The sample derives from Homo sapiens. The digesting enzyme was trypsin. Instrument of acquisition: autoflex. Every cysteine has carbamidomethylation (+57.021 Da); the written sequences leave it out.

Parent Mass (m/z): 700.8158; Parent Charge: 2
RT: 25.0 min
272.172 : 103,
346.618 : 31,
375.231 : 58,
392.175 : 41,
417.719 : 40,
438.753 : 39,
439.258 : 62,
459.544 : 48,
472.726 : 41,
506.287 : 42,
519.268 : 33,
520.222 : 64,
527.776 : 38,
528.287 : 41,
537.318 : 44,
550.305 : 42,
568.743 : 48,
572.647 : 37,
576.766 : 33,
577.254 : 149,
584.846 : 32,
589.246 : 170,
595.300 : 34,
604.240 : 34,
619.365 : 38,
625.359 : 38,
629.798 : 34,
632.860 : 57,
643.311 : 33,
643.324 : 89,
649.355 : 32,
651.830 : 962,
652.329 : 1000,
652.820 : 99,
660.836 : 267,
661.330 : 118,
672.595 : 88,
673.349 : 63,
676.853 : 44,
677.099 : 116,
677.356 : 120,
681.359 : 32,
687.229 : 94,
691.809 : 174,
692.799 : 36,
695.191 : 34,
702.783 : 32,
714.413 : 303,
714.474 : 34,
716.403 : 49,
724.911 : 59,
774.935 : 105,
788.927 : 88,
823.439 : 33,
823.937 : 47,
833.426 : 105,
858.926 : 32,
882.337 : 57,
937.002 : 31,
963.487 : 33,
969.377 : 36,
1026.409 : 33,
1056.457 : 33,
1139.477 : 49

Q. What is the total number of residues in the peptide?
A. Residues: 11.

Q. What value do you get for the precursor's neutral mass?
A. 1399.617 Da; that is (m/z − 1.00728) times 2.

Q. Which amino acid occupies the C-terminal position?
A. It is arginine (R).

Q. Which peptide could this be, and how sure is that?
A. (pyro)-QHRDS(ph)PEILSR
Probability: 99%

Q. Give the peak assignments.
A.
| m/z | ion |
|---|---|
| 375.231 | y3+ |
| 714.413 | y6+ |
| 576.766 | y9++ |
| 520.222 | b4+ |
| 687.229 | b5+ |
| 1026.409 | b8+ |
| 1139.477 | b9+ |
| 527.776 | y9-H3PO4++ |
| 589.246 | b5-H3PO4+ |
| 651.830 | p-H3PO4++ |
| 691.809 | p-H2O++ |
| 652.329 | p-H3PO4++ isotope |

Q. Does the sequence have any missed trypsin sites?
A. No cut occurred after R3, so the count is 1.